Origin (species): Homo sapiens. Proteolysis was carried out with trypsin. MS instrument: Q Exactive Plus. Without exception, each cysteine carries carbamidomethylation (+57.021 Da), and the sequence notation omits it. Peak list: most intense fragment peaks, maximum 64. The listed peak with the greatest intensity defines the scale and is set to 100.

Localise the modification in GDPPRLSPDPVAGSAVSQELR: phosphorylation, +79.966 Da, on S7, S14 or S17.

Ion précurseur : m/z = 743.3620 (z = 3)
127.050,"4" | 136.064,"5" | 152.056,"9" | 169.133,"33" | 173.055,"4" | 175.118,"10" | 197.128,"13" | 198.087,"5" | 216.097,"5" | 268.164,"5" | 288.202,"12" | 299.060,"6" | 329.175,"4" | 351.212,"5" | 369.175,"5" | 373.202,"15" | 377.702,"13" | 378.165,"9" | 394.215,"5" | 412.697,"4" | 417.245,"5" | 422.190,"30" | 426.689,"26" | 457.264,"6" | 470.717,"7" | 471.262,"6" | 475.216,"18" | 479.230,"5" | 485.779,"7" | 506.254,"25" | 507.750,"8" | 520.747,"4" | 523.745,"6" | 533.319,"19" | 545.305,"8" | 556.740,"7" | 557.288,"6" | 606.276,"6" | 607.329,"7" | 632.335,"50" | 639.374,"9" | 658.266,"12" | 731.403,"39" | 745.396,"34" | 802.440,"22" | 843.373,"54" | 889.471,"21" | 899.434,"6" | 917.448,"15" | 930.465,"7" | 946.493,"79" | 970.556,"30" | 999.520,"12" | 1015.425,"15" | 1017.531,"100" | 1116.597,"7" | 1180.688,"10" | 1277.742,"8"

Position of the modification: S7. Written out: GDPPRLS[+79.9663]PDPVAGSAVSQELR. Judged by y8 at 889.471, y9 at 946.493 and y10 at 1017.531, the fit is to S7 and not to S14. On the basis of y5 at 632.335, y9 at 946.493 and y10 at 1017.531, the site that fits is S7, not S17.

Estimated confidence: confident, 99%
Ion assignments: 169.133 is int(PV-CO), 173.055 is b2, 175.118 is y1, 197.128 is int(PV), 198.087 is int(SQ-H2O), 216.097 is int(SQ), 268.164 is int(PVA), 288.202 is y2, 351.212 is int(PPR), 417.245 is y3, 507.750 is b10-H3PO4^2+, 545.305 is y4, 556.740 is b10^2+, 557.288 is b11-H3PO4^2+, 606.276 is b11^2+, 607.329 is y12^2+, 632.335 is y5, 731.403 is y6, 802.440 is y7, 889.471 is y8, 917.448 is b9-H3PO4, 946.493 is y9, 999.520 is y10-H2O, 1015.425 is b9, 1017.531 is y10, 1116.597 is y11